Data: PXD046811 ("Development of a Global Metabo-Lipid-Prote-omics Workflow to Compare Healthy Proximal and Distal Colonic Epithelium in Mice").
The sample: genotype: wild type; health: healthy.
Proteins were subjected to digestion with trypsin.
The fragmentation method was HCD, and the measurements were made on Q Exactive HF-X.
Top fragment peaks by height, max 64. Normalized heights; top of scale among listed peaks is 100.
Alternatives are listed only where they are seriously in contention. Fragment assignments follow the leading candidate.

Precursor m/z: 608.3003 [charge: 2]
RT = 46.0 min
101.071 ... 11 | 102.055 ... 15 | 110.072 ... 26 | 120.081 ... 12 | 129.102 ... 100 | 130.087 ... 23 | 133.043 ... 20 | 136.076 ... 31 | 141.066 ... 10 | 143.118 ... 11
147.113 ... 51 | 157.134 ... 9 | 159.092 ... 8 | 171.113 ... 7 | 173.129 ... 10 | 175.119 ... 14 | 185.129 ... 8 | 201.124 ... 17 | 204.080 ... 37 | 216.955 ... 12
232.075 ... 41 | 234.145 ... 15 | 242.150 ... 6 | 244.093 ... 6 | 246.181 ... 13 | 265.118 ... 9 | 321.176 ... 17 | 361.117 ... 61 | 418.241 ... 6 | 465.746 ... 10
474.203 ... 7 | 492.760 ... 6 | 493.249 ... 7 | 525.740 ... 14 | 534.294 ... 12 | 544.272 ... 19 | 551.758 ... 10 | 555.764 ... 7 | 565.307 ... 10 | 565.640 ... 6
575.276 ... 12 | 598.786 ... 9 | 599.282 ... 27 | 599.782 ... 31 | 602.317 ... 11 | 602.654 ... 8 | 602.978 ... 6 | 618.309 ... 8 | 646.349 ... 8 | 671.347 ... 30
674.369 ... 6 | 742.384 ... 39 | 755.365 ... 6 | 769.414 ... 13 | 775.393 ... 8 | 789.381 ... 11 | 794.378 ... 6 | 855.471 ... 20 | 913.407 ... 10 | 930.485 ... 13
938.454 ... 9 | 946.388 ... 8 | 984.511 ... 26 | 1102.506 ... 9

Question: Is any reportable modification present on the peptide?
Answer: Yes. Modification list: carbamidomethylation on C1.

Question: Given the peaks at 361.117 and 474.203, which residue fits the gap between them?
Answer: They sit 113.086 apart, and that matches leucine or isoleucine (L/I) (residue mass 113.084).

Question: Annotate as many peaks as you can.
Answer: [(147.113, "y1"), (234.145, "y2"), (321.176, "y3"), (534.294, "y5"), (671.347, "y6"), (742.384, "y7"), (855.471, "y8"), (984.511, "y9"), (492.760, "y9 2+"), (232.075, "b2"), (361.117, "b3"), (474.203, "b4"), (129.102, "y1-H2O"), (130.087, "y1-NH3"), (133.043, "a1"), (204.080, "a2"), (599.282, "p-H2O 2+"), (599.782, "p-NH3 2+"), (157.134, "internal IA-CO"), (185.129, "internal IA"), (102.055, "immonium E"), (110.072, "immonium H")]

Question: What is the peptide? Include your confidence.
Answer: C[Carbamidomethyl]AEIAHNVSSK
Est. probability: 90%

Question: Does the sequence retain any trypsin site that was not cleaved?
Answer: It has none.

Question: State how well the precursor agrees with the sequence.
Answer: The calculated m/z equals 608.2930; accordingly, the error equals +12.1 ppm.

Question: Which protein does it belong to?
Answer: Large ribosomal subunit protein eL32 (Rpl32, P62911), residues 96 to 106.